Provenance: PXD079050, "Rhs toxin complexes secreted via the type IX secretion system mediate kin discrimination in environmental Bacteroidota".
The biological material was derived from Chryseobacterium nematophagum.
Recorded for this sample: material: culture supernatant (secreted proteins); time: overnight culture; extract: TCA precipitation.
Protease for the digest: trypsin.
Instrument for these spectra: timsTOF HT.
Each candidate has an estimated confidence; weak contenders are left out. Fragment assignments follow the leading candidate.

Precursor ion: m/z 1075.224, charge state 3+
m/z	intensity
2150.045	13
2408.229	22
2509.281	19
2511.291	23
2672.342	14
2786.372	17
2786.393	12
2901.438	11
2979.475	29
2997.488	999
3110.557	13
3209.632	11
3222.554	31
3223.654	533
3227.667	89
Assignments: 2408.229 y23; 2509.281 y24; 2672.342 y25; 2786.372 y26; 2997.488 y28; 3110.557 y29; 2979.475 y28-H2O; 3223.654 parent
Peptide candidates:
1. LIPNNYTGAYTLNGGGAC(cam)PSLTQPIKFEVK (confidence 60%)